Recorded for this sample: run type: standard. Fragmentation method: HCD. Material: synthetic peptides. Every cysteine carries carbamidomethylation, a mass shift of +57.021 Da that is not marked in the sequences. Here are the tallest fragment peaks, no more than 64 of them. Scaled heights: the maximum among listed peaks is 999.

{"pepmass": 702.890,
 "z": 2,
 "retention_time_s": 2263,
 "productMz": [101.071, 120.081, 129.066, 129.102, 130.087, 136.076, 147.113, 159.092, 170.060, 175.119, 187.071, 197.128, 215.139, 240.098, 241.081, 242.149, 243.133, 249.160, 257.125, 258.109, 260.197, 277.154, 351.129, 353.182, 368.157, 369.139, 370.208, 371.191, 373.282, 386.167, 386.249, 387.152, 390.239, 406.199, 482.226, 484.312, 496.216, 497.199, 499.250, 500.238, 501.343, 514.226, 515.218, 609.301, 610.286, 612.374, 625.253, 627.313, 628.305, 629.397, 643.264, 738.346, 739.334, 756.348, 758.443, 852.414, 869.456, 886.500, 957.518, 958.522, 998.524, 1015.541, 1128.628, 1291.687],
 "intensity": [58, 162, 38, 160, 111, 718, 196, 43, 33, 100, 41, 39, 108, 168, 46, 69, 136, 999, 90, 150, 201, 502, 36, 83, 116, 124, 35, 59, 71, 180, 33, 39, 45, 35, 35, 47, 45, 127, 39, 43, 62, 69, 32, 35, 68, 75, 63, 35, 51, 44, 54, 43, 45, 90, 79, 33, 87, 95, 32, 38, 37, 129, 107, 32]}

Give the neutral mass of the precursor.
The value is 1403.765 Da, the product of (m/z − 1.00728) and 2.

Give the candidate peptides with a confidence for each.
IYLEQEQQILK (very high)

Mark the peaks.
immonium Q at 101.071 | y1-H2O at 129.102 | y1-NH3 at 130.087 | immonium Y at 136.076 | y1 at 147.113 | LE-CO internal at 215.139 | EQ-H2O internal at 240.098 | QI internal at 242.149 | LE internal at 243.133 | a2 at 249.160 | QQ internal at 257.125 | EQ internal at 258.109 | y2 at 260.197 | b2 at 277.154 | LEQ-H2O internal at 353.182 | QEQ-H2O internal at 368.157 | EQE-H2O internal at 369.139 | QQI internal at 370.208 | LEQ internal at 371.191 | y3 at 373.282 | QEQ internal at 386.167 | EQE internal at 387.152 | b3 at 390.239 | YLE internal at 406.199 | y4-NH3 at 484.312 | EQQI internal at 499.250 | LEQE internal at 500.238 | y4 at 501.343 | QEQQ internal at 514.226 | y5-NH3 at 612.374 | y5 at 629.397 | y6 at 758.443 | y7 at 886.500 | y8-NH3 at 998.524 | y8 at 1015.541 | y9 at 1128.628 | y10 at 1291.687

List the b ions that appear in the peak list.
b2 and b3.

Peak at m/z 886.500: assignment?
The peak at m/z 886.500 comes from y7, that is, the last 7 residues (QEQQILK), charge 1+.